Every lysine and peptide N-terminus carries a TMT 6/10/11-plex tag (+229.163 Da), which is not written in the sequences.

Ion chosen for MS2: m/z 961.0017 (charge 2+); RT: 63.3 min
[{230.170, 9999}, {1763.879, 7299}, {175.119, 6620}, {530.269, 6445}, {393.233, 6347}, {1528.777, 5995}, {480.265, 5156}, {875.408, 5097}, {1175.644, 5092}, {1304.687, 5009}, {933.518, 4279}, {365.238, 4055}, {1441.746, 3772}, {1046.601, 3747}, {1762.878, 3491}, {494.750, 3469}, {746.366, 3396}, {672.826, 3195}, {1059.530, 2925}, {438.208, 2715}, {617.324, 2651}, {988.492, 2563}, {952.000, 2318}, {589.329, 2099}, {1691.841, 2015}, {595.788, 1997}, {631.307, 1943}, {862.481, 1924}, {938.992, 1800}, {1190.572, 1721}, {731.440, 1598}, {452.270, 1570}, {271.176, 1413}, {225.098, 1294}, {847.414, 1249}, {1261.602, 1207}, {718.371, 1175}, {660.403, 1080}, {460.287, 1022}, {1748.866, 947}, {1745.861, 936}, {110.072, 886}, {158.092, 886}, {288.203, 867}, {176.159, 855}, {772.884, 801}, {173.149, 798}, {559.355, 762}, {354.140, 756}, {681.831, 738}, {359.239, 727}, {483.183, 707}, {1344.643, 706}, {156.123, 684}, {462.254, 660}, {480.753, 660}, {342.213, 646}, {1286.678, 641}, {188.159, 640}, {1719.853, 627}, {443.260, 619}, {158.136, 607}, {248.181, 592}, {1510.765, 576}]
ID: YSHEEIAMATVTALR, firm, 99%
Formula: C81[13C]4H138N21[15N]O26S | Theoretical neutral mass: 1919.9978 Da | Intensity explained: 81% | Neutral mass: 1919.989 Da | Order not fixed by the main ion series: none
Labelled peaks:
[{230.170, 9999} cleaved tag, {1763.879, 7299} ?, {175.119, 6620} y1, {530.269, 6445} b7++, {393.233, 6347} b1, {1528.777, 5995} y14, {480.265, 5156} b2, {875.408, 5097} b5, {1175.644, 5092} y11, {1304.687, 5009} y12, {933.518, 4279} y9, {365.238, 4055} a1, {1441.746, 3772} y13, {1046.601, 3747} y10, {1762.878, 3491} ?, {494.750, 3469} ?, {746.366, 3396} b4, {672.826, 3195} b10-H2O++, {1059.530, 2925} b7, {438.208, 2715} ?, {617.324, 2651} b3, {988.492, 2563} b6, {952.000, 2318} precursor-H2O++, {589.329, 2099} a3, {1691.841, 2015} ?, {595.788, 1997} b8++, {631.307, 1943} b9++, {862.481, 1924} y8, {938.992, 1800} ?, {1190.572, 1721} b8, {731.440, 1598} y7, {452.270, 1570} a2, {271.176, 1413} y2-NH3, {225.098, 1294} SH internal, {847.414, 1249} a5, {1261.602, 1207} b9, {718.371, 1175} a4, {660.403, 1080} y6, {460.287, 1022} y4, {1748.866, 947} ?, {1745.861, 936} ?, {110.072, 886} H immonium, {158.092, 886} y1-NH3, {288.203, 867} y2, {176.159, 855} ?, {772.884, 801} b12-H2O++, {173.149, 798} ?, {559.355, 762} y5, {354.140, 756} SHE internal, {681.831, 738} b10++, {359.239, 727} y3, {483.183, 707} SHEE internal, {1344.643, 706} b10-H2O, {156.123, 684} ?, {462.254, 660} b2-H2O, {480.753, 660} ?, {342.213, 646} y3-NH3, {1286.678, 641} y12-H2O, {188.159, 640} ?, {1719.853, 627} ?, {443.260, 619} y4-NH3, {158.136, 607} ?, {248.181, 592} ?, {1510.765, 576} y14-H2O]

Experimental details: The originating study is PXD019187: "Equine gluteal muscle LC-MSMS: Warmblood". Sample organism: Equus caballus. Recorded for this sample: strain: Warmblood; material: gluteus medius muscle; mixed groups: myofibrillar myopathy and control horses in one TMT10 set; extract: RIPA buffer protein extract, tryptic peptides. Peptides were produced with trypsin as the protease. Note that the instrument was Q Exactive HF.